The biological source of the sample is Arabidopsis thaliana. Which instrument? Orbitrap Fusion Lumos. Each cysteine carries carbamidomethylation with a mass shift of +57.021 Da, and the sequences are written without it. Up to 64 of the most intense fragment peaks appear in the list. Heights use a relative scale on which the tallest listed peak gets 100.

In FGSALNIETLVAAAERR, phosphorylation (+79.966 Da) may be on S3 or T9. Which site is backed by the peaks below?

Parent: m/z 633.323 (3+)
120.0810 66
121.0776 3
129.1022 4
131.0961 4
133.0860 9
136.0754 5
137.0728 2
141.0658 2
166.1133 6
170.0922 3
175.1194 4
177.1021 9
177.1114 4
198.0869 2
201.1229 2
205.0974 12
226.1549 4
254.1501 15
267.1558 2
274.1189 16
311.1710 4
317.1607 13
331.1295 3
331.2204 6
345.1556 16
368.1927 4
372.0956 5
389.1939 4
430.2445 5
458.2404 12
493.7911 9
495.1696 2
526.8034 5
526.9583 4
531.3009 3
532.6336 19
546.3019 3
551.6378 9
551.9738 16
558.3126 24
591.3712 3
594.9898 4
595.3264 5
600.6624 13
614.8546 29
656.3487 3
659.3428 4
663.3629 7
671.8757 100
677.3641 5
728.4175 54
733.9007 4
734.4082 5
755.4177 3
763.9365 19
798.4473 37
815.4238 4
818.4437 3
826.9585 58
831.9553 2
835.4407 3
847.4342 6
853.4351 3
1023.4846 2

Take y11²⁺ at 614.8546, y12²⁺ at 671.8757 and y13²⁺ at 728.4175: this evidence fits S3 and not T9. Site assignment: S3 (FGS(+79.97)ALNIETLVAAAERR).

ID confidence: 0.99
Fragment assignments: 671.8757 y12²⁺, 120.0810 imm(F), 826.9585 y16-H3PO4²⁺, 728.4175 y13²⁺, 798.4473 y15-H3PO4²⁺, 614.8546 y11²⁺, 558.3126 y10²⁺, 763.9365 y14²⁺, 345.1556 b4-H3PO4, 274.1189 b3-H3PO4, 600.6624 p-H3PO4³⁺, 205.0974 b2, 458.2404 b5-H3PO4, 177.1021 a2, 493.7911 y9²⁺, 663.3629 y12-NH3²⁺, 847.4342 y15²⁺, 331.2204 y2, 166.1133 y2²⁺, 372.0956 b3, 175.1194 y1, 755.4177 y7-NH3, 531.3009 y4, 656.3487 y6-NH3